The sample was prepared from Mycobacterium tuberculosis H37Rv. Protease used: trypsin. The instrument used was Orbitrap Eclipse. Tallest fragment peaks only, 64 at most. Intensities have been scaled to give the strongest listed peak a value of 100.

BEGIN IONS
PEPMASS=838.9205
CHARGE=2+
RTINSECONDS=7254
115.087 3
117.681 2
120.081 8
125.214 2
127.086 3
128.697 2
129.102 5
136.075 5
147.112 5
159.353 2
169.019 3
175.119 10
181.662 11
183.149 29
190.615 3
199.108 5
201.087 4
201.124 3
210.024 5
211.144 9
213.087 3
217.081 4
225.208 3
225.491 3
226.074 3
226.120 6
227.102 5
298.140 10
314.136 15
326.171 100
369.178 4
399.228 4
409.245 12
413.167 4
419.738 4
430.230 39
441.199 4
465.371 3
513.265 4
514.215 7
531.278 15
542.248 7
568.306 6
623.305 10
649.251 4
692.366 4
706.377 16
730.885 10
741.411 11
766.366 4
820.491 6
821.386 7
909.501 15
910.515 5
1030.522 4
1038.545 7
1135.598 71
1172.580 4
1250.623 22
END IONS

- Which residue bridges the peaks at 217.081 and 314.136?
  The peaks are 97.055 apart, matching proline (P) with residue mass 97.053.

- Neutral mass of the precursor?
  Take the m/z, subtract 1.00728, multiply what remains by 2, and you get 1675.826 Da.

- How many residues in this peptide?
  It has 16 residues.

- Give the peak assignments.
  y1 (147.112); y4 (430.230); y5 (531.278); y7 (741.411); y8++ (419.738); y9 (909.501); y10 (1038.545); y11 (1135.598); y11++ (568.306); y12 (1250.623); y14++ (730.885); b2 (217.081); b3 (314.136); b5 (542.248); y1-H2O (129.102); y5-H2O (513.265); int PI-CO (183.149); int TP (199.108); int EA (201.087); int PI (211.144); int DP (213.087); int PE (227.102); int PEA (298.140); int DPI (326.171); int PPIT (409.245); int DPEA (413.167); int DPID (441.199); int PIDPEA (623.305)

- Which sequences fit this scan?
    TDPIDPEAPPITPGEK (99%)

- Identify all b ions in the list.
  b2, b3 and b5.